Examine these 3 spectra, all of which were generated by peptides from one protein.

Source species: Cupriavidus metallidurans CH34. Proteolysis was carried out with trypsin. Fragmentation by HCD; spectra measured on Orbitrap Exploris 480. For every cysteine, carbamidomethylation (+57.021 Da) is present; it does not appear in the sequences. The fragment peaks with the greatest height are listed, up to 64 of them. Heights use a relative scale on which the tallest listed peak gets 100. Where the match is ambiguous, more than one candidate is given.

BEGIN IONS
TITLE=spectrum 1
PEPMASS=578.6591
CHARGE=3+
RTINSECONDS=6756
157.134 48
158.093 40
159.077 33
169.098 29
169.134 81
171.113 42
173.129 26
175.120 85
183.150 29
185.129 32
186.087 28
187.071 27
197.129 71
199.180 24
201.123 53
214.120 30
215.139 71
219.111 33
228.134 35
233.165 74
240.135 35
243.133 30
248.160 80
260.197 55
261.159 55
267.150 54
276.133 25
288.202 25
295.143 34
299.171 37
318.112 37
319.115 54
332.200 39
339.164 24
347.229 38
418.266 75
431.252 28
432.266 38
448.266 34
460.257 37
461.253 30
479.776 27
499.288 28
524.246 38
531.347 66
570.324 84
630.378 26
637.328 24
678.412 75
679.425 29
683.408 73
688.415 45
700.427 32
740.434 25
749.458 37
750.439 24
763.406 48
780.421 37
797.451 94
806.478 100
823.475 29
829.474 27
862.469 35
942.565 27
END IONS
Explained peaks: 201.12 = y4-17^2 | 240.14 = b2-17 | 248.16 = y2 | 276.13 = int GAF | 299.17 = int ALN | 347.23 = y3 | 418.27 = y4 | 460.26 = y9-18^2 | 499.29 = b4 | 531.35 = y5 | 570.32 = b5 | 678.41 = y6 | 683.41 = b6 | 749.46 = y7 | 780.42 = b7-17 | 797.45 = b7 | 806.48 = y8
Putative peptide: KQIEALNMGAFLAVTK
Estimated probability: 99%

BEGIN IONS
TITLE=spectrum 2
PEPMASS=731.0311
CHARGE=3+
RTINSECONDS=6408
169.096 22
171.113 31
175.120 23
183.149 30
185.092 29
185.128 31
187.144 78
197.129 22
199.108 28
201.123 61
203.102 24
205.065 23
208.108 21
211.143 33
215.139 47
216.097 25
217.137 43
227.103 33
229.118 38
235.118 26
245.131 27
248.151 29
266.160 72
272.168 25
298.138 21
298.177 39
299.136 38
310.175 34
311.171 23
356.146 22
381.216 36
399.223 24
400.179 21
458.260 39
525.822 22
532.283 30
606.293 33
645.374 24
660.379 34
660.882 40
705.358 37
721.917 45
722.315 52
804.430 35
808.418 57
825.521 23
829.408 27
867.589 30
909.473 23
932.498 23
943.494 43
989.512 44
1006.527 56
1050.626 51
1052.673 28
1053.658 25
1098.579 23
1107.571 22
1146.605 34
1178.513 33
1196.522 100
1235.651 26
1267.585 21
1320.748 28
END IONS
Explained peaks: 175.12 = y1 | 201.12 = a2 | 229.12 = b2 | 400.18 = b4 | 532.28 = y5 | 645.37 = y6 | 808.42 = y7 | 909.47 = y8 | 989.51 = y9-17 | 1006.53 = y9 | 1107.57 = y10 | 1267.59 = y11
Putative peptide: DLGNLPSNICTPTYLANTAR
Estimated probability: 99%

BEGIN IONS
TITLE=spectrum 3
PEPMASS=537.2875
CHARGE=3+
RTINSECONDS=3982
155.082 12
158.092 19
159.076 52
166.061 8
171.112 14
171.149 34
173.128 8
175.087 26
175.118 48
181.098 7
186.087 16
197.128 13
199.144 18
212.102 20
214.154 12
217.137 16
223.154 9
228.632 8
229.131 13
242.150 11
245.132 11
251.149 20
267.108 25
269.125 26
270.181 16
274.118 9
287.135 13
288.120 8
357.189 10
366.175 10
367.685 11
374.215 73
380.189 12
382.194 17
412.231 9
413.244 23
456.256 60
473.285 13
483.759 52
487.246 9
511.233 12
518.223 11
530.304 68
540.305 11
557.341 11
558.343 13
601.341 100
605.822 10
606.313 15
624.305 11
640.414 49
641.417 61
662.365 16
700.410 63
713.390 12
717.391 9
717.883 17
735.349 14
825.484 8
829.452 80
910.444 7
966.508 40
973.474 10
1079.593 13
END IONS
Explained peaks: 158.09 = y1-17 | 159.08 = b2 | 171.11 = int VA | 175.12 = y1 | 214.15 = int QL-28 | 217.14 = int LM-28 | 223.15 = int LH-28 | 228.63 = y5-17^2 | 229.13 = y2-17 | 242.15 = int QL | 245.13 = int LM | 251.15 = int LH | 267.11 = int HE | 269.13 = b3-18 | 287.14 = b3 | 357.19 = y4-17 | 366.18 = int HEV | 374.22 = y4 | 382.19 = int MLH | 456.26 = y5-17 | 473.29 = y5 | 483.76 = y10^2 | 511.23 = int MLHE | 530.30 = y6 | 540.31 = y11^2 | 601.34 = y7 | 605.82 = y12^2 | 662.37 = y13^2 | 700.41 = y8 | 717.39 = y14-18^2 | 717.88 = y14-17^2 | 829.45 = y9 | 910.44 = b8 | 966.51 = y10 | 1079.59 = y11
Putative peptide: GTQLMLHEVAGVGAAR
Estimated probability: 99%

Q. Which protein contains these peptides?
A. Probable cytosol aminopeptidase (pepA, Q1LJJ6).

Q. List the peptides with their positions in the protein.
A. GTQLMLHEVAGVGAAR (65-80), DLGNLPSNICTPTYLANTAR (204-223), KQIEALNMGAFLAVTK (239-254).

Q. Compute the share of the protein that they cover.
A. 52 of 510 residues; coverage 10%.